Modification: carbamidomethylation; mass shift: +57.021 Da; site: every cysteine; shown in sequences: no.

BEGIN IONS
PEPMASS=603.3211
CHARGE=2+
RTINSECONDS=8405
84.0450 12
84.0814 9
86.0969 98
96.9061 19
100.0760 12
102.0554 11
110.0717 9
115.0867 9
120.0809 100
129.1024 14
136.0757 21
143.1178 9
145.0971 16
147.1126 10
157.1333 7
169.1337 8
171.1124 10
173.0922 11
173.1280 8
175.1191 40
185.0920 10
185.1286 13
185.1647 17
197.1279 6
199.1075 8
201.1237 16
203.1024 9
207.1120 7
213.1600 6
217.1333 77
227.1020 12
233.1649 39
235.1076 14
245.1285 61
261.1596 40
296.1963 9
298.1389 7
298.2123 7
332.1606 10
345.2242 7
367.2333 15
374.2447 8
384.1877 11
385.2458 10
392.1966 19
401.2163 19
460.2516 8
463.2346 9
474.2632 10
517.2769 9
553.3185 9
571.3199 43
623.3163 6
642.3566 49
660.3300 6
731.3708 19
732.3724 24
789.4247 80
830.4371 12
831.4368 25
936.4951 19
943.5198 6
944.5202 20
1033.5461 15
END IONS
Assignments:
E-H2O immonium	84.0450
L/I immonium	86.0969
E immonium	102.0554
F immonium	120.0809
internal-GL-CO	143.1178
a2	145.0971
internal-GL	171.1124
b2	173.0922
y1	175.1191
internal-TP	199.1075
internal-PF-CO	217.1333
internal-PE	227.1020
internal-PF	245.1285
y3-NH3	384.1877
internal-PFF	392.1966
y3	401.2163
internal-PFFA	463.2346
y9²⁺	517.2769
y5	571.3199
y6	642.3566
y7	789.4247
y8	936.4951
y9	1033.5461
Top hit: ATPFFAGLPER
Estimated confidence: almost certain
Molecular formula: C57H84N14O15
Calculated monoisotopic mass: 1204.6241 Da
Error: +3.0 ppm
Bond coverage: 7 of 10
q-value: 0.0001

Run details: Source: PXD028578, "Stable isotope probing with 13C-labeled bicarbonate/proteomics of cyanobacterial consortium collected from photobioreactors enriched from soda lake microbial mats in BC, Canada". Sample conditions: organism: cyanobacterial consortium (Candidatus Phormidium alkaliphilum with heterotrophic bacteria); material: cell pellet; treatment: 13C-bicarbonate (2% 13C); setting: stirred photobioreactor, 16:8 h light:dark. The digest was prepared with trypsin. Acquisition: HCD on Q Exactive.